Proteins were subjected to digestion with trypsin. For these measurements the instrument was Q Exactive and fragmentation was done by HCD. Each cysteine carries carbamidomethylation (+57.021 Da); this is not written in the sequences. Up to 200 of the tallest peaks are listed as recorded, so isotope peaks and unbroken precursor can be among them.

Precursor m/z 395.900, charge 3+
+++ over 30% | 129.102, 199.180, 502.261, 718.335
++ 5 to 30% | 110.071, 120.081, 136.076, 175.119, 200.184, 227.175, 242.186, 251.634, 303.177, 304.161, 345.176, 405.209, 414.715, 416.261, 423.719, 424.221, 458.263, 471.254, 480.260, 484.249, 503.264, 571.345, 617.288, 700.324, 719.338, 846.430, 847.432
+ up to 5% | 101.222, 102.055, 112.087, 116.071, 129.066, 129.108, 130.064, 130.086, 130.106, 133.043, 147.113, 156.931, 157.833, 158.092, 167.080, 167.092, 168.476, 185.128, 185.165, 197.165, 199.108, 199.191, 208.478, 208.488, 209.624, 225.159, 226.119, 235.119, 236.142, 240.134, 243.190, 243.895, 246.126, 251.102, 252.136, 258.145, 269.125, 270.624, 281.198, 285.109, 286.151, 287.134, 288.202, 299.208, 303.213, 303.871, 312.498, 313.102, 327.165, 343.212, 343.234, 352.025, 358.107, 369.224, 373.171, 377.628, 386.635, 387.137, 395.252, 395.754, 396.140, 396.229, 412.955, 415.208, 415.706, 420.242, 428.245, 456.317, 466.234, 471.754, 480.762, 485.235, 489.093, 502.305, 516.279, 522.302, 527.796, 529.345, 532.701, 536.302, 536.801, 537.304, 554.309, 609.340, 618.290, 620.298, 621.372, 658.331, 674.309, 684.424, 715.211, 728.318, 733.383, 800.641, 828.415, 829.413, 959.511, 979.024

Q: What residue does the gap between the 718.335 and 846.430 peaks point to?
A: Subtraction gives 128.095, which matches the residue mass of lysine (K) (128.095).

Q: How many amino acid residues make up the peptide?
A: It contains 10 residues.

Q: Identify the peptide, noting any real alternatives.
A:
1. LLLKTDPTER (prob. 99%)

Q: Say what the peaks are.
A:
- 102.06: Imm-E
- 112.09: Imm-R-NH3
- 158.09: y1-NH3
- 175.12: y1
- 199.11: internal-PT
- 199.18: a2
- 200.18: a2 isotope
- 227.18: b2
- 242.19: internal-LK
- 243.19: internal-LK isotope
- 251.63: y4++
- 252.14: y4++ isotope
- 286.15: y2-H2O
- 287.13: y2-NH3
- 304.16: y2
- 327.17: internal-KTD-H2O
- 343.23: internal-LKT
- 345.18: internal-KTD
- 405.21: y3
- 414.72: y7-H2O++
- 415.21: y7-NH3++
- 415.71: y7-NH3++ isotope
- 423.72: y7++
- 424.22: y7++ isotope
- 456.32: internal-LLKT
- 458.26: internal-LKTD
- 471.25: y8-H2O++
- 471.75: y8-H2O++ isotope
- 480.26: y8++
- 480.76: y8++ isotope
- 484.25: y4-H2O
- 485.24: y4-NH3
- 502.26: y4
- 503.26: y4 isotope
- 527.80: y9-H2O++
- 536.80: y9++
- 537.30: y9++ isotope
- 617.29: y5
- 618.29: y5 isotope
- 684.42: b6
- 700.32: y6-H2O
- 718.34: y6
- 719.34: y6 isotope
- 828.42: y7-H2O
- 829.41: y7-H2O isotope
- 846.43: y7
- 847.43: y7 isotope
- 959.51: y8

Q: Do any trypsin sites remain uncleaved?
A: Count: 1. Location: after K4.

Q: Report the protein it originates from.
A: MAP kinase-activated protein kinase 3 (MAPKAPK3, Q16644), residues 283 to 292.

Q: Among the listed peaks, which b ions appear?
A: b2 and b6.